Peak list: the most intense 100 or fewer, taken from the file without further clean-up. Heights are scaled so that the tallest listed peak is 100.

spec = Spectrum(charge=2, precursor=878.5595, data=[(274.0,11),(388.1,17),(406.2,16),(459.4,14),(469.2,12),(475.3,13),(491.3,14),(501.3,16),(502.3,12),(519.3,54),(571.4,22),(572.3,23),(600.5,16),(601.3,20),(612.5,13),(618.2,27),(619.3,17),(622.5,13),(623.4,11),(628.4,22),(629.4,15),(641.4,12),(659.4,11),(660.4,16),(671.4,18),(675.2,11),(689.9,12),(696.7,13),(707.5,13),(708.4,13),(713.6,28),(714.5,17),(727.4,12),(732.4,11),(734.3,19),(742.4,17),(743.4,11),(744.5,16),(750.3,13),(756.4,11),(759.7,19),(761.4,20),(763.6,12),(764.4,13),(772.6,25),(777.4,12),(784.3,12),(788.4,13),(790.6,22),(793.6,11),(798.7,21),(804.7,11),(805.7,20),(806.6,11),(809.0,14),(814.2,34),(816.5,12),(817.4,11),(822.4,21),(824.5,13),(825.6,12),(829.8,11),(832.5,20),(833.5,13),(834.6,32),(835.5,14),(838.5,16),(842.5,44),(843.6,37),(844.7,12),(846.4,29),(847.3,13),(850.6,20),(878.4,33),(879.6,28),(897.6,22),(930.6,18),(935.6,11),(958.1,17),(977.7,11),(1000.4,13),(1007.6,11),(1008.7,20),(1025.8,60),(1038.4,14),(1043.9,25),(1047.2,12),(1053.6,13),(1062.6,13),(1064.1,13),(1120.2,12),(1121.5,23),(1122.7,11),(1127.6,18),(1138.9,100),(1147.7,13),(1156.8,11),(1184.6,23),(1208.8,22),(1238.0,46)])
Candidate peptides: none found

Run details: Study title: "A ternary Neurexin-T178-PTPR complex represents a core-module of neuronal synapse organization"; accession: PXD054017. The study's record names Mus musculus and Rattus norvegicus. Experimental condition: material: brain membrane fraction; treatment: affinity purification with anti-NRX1A; method: Orbitrap Elite, CID top10. Protein cleavage by trypsin. MS2 resolution: low (0.5 m/z tolerance).